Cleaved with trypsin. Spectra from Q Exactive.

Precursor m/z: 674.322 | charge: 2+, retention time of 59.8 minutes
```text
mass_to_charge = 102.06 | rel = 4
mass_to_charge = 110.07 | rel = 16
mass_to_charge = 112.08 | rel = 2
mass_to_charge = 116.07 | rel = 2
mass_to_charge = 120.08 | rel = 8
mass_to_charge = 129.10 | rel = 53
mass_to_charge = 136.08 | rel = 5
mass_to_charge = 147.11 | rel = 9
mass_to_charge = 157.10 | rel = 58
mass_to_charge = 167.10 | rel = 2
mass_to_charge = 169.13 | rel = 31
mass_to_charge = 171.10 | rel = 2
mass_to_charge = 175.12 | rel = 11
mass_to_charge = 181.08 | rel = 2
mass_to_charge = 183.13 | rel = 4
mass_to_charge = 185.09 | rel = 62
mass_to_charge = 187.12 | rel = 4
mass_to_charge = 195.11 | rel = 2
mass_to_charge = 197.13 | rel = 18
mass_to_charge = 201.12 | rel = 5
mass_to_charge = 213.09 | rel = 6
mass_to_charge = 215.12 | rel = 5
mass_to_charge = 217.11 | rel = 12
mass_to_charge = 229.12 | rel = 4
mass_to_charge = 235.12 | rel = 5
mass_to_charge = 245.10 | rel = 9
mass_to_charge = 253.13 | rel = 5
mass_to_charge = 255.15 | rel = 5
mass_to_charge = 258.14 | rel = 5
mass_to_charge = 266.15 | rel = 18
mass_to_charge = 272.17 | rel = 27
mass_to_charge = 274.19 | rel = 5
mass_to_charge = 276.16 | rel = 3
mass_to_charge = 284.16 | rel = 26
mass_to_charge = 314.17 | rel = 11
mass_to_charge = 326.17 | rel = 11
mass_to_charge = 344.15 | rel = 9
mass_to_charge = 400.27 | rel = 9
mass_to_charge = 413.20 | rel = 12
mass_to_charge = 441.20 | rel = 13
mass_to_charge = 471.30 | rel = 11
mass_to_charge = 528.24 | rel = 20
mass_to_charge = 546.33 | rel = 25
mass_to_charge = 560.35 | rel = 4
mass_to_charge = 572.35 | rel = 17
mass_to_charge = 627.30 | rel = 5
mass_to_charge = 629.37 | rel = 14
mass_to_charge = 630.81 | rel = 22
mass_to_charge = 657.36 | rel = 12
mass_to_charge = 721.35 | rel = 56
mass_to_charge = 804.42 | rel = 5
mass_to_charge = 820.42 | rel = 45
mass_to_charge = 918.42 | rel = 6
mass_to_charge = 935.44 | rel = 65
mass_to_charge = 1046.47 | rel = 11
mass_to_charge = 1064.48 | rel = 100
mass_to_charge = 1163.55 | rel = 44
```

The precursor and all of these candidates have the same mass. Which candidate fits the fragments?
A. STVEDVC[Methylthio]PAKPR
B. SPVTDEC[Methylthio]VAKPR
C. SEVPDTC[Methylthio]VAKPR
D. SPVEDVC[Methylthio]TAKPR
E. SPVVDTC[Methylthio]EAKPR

D, SPVEDVC[Methylthio]TAKPR.

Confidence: high
Ion assignments:
- 102.06: E immonium
- 157.10: a2
- 169.13: int(PV-CO)
- 175.12: y1
- 185.09: b2
- 197.13: int(PV)
- 201.12: int(VE-CO)
- 229.12: int(VE)
- 255.15: y2-NH3
- 266.15: b3-H2O
- 272.17: y2
- 284.16: b3
- 400.27: y3
- 413.20: b4
- 441.20: int(PVED)
- 471.30: y4
- 572.35: y5
- 627.30: b6
- 630.81: y11(2+)
- 721.35: y6
- 820.42: y7
- 918.42: y8-NH3
- 935.44: y8
- 1046.47: y9-H2O
- 1064.48: y9
- 1163.55: y10